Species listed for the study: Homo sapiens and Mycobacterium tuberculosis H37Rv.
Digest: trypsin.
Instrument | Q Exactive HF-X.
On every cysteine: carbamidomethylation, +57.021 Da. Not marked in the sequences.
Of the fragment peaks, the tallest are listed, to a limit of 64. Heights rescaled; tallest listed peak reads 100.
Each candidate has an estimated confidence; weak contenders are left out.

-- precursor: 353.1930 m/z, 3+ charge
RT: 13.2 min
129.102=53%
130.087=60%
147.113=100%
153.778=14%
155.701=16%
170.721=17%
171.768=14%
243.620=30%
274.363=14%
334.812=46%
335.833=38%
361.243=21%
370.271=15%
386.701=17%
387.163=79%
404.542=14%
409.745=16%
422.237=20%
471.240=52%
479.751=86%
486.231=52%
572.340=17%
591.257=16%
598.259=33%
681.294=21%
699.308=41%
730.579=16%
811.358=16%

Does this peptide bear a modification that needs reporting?
No.

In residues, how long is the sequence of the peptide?
Length: 9 residues.

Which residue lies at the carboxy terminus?
K (lysine).

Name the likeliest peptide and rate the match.
VDRDPNTIK (confidence 0.99)

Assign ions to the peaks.
147.113 y1, 479.751 y8^2, 387.163 internal-DRD, 130.087 y1-17, 129.102 y1-18, 471.240 y8-17^2, 486.231 b4, 243.620 b4^2, 361.243 y3, 422.237 y7^2, 572.340 y5

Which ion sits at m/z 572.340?
The ion observed at m/z 572.340 is y5. It represents the last 5 residues (PNTIK), charge 1+.

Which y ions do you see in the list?
y1, y3, y5, y7 and y8.

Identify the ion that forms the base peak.
The peak at m/z 147.113 comes from y1, that is, the last residue (K), charge 1+.